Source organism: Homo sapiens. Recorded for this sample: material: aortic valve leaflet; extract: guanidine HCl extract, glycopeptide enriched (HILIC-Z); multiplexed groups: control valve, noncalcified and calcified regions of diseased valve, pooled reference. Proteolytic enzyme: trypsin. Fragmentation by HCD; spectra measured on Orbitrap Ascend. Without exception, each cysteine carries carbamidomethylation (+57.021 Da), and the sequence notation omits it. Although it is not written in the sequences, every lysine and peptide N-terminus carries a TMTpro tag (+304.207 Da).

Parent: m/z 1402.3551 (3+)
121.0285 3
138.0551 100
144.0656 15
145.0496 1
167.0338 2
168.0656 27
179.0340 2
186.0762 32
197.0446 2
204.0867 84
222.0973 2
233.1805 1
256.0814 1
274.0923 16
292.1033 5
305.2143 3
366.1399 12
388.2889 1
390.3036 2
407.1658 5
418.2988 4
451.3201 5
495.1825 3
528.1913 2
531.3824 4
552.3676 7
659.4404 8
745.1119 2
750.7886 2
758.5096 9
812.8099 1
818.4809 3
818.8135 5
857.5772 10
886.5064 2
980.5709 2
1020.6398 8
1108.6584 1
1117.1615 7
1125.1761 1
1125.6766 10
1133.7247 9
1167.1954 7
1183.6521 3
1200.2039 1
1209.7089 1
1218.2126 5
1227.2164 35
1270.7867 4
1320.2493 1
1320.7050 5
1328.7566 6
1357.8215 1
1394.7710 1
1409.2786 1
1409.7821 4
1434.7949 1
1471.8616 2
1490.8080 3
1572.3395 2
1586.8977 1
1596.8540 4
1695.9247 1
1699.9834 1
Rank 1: LLQVVYLHSNN(+1954.70)ITK
P(correct): 90%
Modifications: an N-glycan of composition HexNAc5Hex4NeuAc1 on N11
Share of listed intensity explained: 85%
Bonds covered: 12 of 13
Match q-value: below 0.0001
From protein: Biglycan (BGN, P21810)
Taxon: Homo sapiens
Neutral mass: 4204.043 Da
Order not fixed by the main ion series: N11-I12
Annotated peaks: {"ox HexNAc fragment": 138.0551, "ox HexNAc fragment": 144.0656, "ox HexNAc-2H2O": 168.0656, "ox HexNAc-H2O": 186.0762, "ox HexNAc": 204.0867, "ox NeuAc-H2O": 274.0923, "ox NeuAc": 292.1033, "tag ion": 305.2143, "ox HexHexNAc": 366.1399, "a1": 390.3036, "b1": 418.2988, "y1": 451.3201, "ox Hex2HexNAc": 528.1913, "b2": 531.3824, "y2": 552.3676, "b3": 659.4404, "Y0³⁺": 750.7886, "b4": 758.5096, "Y1³⁺": 818.4809, "Y1³⁺ iso1": 818.8135, "b5": 857.5772, "y6": 980.5709, "b6": 1020.6398, "Y0²⁺": 1125.6766, "b7": 1133.7247, "Y1²⁺": 1227.2164, "b8": 1270.7867, "Y2²⁺": 1328.7566, "b9": 1357.8215, "Y3²⁺": 1409.7821, "b10": 1471.8616, "Y4²⁺": 1490.8080}